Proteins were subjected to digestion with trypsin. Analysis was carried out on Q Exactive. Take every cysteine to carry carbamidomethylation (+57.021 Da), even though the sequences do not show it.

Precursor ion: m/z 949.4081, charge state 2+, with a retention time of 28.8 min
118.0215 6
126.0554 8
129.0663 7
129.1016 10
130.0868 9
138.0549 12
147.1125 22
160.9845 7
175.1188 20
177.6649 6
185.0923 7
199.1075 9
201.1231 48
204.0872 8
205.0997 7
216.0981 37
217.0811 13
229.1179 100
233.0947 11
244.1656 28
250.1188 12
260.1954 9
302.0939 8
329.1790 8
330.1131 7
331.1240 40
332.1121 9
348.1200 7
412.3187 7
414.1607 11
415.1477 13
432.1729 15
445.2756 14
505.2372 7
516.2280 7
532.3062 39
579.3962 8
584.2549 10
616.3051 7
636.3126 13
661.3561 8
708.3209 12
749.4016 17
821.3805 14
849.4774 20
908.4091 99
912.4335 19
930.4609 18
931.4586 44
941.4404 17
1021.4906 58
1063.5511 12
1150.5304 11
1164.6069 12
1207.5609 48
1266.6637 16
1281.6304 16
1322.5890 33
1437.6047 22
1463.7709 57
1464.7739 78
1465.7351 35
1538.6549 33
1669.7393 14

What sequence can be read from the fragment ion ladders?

Given a precursor m/z of 949.4081 and a charge of 2+, the neutral mass equals 1896.802 Da.

y-ion ladder, read starting at the C-terminus, from H2O plus a proton (19.018):
y1 147.1125: +128.0947 = K
y2 260.1954: +113.0829 = L/I
y4 445.2756: +185.0802 = a gap that fits A + N, or G + Q (order open)
y5 532.3062: +87.0306 = S
y6 661.3561: +129.0499 = E
y7 821.3805: +160.0244 = C(+57.02)
y8 908.4091: +87.0286 = S
y9 1021.4906: +113.0815 = L/I
y10 1150.5304: +129.0398 = E
y11 1207.5609: +57.0305 = G
y12 1322.5890: +115.0281 = D
y13 1437.6047: +115.0157 = D
y14 1538.6549: +101.0502 = T
Step from the final y ion to the whole peptide (MH+): 359.15 = an unread stretch

So far the sequence reads (359.15 Da)TDDGELSCES(185.0802 Da)LK, with masses in place of the unread parts. L is written for L/I.

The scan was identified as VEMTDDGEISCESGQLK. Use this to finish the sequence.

The gap of 359.15 is VEM, calculated 359.151.
The gap of 185.0802 is GQ, calculated 185.080.
The peptide's calculated mass is 1896.808 Da.

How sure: 99%
Fragment ions: 147.1125 y(1), 260.1954 y(2), 445.2756 y(4), 532.3062 y(5), 661.3561 y(6), 821.3805 y(7), 908.4091 y(8), 1021.4906 y(9), 1150.5304 y(10), 1207.5609 y(11), 1322.5890 y(12), 1437.6047 y(13), 1538.6549 y(14), 229.1179 b(2), 129.1016 y(1)-H2O, 130.0868 y(1)-NH3, 201.1231 a(2), 205.0997 MT-CO internal, 217.0811 TD internal, 233.0947 MT internal, 330.1131 MTD-H2O internal, 348.1200 MTD internal